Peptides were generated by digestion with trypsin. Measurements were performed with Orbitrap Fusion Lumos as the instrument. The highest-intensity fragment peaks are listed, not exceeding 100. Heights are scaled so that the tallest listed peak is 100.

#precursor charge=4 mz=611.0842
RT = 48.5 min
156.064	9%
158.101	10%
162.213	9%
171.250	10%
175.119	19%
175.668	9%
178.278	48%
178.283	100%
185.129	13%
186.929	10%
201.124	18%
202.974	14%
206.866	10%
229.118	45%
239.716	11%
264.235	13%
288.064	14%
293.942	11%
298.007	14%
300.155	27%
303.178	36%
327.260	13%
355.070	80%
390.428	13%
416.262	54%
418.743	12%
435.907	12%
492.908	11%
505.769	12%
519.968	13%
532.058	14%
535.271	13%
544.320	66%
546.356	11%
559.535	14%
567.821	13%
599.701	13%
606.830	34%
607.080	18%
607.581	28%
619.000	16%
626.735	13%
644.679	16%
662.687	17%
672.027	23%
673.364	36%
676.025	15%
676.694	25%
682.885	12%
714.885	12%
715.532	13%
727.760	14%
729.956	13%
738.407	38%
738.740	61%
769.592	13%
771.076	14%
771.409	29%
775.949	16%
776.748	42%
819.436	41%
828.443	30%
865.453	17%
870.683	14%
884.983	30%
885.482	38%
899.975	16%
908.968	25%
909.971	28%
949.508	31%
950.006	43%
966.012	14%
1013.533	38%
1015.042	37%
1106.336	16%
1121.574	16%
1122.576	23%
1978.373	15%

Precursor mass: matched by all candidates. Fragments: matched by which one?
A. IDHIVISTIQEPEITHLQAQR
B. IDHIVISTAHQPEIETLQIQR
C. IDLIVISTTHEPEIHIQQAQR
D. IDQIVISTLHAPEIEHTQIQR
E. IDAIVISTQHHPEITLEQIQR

IDAIVISTQHHPEITLEQIQR (E). For the b and y ions, the match counts are 5 for A, 10 for B, 5 for C, 10 for D and 17 for E.

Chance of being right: 0.99
Peaks accounted for:
175.119 → y1
201.124 → a2
229.118 → b2
300.155 → b3
303.178 → y2
416.262 → y3
544.320 → y4
606.830 → precursor-NH3 4+
607.080 → precursor-NH3 4+ 13C
673.364 → y5
676.025 → b18 3+
738.407 → y19 3+
738.740 → y19 3+ 13C
776.748 → y20 3+
819.436 → b15-H2O 2+
828.443 → b15 2+
865.453 → y14 2+
884.983 → b16 2+
885.482 → b16 2+ 13C
908.968 → y15 2+
949.508 → b17 2+
950.006 → b17 2+ 13C
1013.533 → b18 2+
1015.042 → y17 2+